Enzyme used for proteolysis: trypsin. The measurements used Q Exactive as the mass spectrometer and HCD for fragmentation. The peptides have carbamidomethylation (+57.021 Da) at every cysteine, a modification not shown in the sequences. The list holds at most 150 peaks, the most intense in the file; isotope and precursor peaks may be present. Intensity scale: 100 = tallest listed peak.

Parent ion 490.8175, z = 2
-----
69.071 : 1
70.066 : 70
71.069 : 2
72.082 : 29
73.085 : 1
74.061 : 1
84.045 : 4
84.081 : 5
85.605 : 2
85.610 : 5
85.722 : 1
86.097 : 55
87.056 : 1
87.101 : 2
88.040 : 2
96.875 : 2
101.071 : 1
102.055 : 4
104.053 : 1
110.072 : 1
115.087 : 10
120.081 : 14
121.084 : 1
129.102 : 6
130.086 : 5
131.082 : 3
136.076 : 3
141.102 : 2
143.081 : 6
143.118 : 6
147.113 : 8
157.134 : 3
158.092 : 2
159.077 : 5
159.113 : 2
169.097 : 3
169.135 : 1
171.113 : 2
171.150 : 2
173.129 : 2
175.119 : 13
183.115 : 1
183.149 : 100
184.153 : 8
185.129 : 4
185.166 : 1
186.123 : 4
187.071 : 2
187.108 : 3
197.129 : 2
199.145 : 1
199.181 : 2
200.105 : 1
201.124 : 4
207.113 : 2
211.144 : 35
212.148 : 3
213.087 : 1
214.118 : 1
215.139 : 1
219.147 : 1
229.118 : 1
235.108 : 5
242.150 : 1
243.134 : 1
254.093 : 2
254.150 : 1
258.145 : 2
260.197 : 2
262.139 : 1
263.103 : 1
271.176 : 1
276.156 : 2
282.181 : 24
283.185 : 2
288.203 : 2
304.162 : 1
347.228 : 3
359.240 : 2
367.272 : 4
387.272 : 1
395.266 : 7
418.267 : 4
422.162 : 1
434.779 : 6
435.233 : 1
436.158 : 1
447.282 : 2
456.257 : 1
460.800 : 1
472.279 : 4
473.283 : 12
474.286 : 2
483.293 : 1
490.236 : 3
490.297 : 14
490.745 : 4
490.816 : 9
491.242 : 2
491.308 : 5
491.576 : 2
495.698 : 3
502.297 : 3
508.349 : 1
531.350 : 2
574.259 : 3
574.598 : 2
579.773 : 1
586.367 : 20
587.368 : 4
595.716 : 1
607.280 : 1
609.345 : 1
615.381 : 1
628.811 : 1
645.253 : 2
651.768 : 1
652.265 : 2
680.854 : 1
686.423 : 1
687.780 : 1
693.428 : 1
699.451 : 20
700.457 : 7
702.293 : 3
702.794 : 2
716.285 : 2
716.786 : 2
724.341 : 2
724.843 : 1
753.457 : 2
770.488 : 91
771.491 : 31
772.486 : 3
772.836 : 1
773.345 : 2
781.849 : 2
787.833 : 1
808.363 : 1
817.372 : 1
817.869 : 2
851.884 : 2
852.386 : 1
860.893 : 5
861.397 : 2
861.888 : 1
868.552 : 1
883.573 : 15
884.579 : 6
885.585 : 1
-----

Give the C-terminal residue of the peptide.
R, arginine.

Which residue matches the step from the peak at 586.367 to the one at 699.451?
gap=113.084; residue=leucine or isoleucine (L/I); residue mass=113.084

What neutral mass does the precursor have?
M = (m/z − 1.00728) × 2 = 979.620 Da.

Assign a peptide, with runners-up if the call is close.
PIALLNALR (prob. 99%)

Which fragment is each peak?
imm(P) (70.066), imm(P) M+1 (71.069), imm(L/I) (86.097), imm(N) (87.056), imm(L/I) M+1 (87.101), int(IA-CO) (157.134), y1-NH3 (158.092), y1 (175.119), a2 (183.149), a2 M+1 (184.153), int(IA) (185.129), b2 (211.144), b2 M+1 (212.148), y2-NH3 (271.176), b3 (282.181), b3 M+1 (283.185), y2 (288.203), y3 (359.240), a4 (367.272), b4 (395.266), y4-NH3 (456.257), y4 (473.283), y4 M+1 (474.286), precursor++ (490.816), b5 (508.349), y5 (586.367), y5 M+1 (587.368), b7 (693.428), y6 (699.451), y6 M+1 (700.457), y7-NH3 (753.457), y7 (770.488), y7 M+1 (771.491), y8 (883.573), y8 M+1 (884.579), y8 M+2 (885.585)